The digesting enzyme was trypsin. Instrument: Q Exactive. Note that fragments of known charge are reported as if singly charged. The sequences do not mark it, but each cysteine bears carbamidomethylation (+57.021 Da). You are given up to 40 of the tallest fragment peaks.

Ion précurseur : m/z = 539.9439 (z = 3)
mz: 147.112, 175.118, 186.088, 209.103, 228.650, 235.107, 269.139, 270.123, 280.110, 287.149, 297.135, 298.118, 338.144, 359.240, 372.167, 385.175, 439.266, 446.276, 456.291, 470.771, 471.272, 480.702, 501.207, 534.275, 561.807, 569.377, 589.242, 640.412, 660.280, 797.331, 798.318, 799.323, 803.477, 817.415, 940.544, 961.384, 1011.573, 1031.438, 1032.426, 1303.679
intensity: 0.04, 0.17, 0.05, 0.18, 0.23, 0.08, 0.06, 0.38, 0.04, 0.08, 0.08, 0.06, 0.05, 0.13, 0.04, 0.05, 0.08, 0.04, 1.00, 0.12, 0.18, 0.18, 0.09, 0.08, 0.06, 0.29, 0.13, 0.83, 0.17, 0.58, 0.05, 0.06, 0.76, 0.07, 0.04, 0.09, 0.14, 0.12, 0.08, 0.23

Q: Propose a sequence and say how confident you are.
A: QWYEAHYALPLAR
Confidence in the match: very high, 99%

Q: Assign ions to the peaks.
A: 175.118 -> y1, 359.240 -> y3, 456.291 -> y4, 228.650 -> y4^2, 569.377 -> y5, 640.412 -> y6, 803.477 -> y7, 940.544 -> y8, 470.771 -> y8^2, 1011.573 -> y9, 1303.679 -> y11, 439.266 -> y4-17, 561.807 -> y10-18^2, 297.135 -> b2-18, 298.118 -> b2-17, 589.242 -> b4-18, 660.280 -> b5-18, 797.331 -> b6-18, 798.318 -> b6-17, 961.384 -> b7-17, 480.702 -> b7-18^2, 1031.438 -> b8-18, 1032.426 -> b8-17, 287.149 -> a2, 209.103 -> int. AH, 235.107 -> int. YA, 338.144 -> int. EAH, 372.167 -> int. AHY, 501.207 -> int. YEAH